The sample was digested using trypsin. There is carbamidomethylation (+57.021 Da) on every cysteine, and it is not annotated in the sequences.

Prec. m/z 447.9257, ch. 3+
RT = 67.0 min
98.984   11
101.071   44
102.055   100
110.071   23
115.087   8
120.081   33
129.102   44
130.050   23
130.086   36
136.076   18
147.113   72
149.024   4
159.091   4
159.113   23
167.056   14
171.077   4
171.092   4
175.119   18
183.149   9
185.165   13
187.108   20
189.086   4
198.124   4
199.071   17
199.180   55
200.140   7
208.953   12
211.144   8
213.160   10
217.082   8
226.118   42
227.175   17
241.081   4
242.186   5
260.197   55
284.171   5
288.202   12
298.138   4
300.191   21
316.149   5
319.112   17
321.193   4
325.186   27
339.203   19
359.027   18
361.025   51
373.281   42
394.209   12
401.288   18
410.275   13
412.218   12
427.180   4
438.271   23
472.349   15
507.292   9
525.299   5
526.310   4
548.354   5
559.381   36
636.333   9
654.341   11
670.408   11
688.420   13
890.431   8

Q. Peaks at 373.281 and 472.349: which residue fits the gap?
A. Gap of 99.068 observed, consistent with residue mass 99.068 for valine (V).

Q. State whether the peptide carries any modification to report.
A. No reportable modification.

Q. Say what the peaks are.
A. 102.055 is immonium E; 147.113 is y1; 260.197 is y2; 101.071 is immonium Q; 129.102 is y1-H2O; 373.281 is y3; 130.086 is y1-NH3; 559.381 is y5; 325.186 is internal PQV; 438.271 is b4; 300.191 is internal SVL; 339.203 is b3; 472.349 is y4; 410.275 is a4; 688.420 is y6; 412.218 is internal PQVS; 670.408 is y6-H2O; 654.341 is b6; 636.333 is b6-H2O; 507.292 is b5-H2O; 183.149 is a2; 211.144 is b2; 242.186 is y2-H2O; 525.299 is b5; 316.149 is internal VSE; 321.193 is b3-H2O; 298.138 is internal VSE-H2O

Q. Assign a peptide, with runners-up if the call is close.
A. LPQVSEESVLLK
Reliability: 99%
Runners-up: none found

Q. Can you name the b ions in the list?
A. b2, b3, b4, b5 and b6.

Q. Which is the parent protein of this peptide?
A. 5'-nucleotidase, lipoprotein e(P4) family (RGC63_07010, A0A293V141, Helicobacter pylori), residues 152 to 163; number of other genes with the same peptide: 37.

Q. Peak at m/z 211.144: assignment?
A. m/z 211.144 corresponds to b2, i.e. the first 2 residues (LP), charge 1+.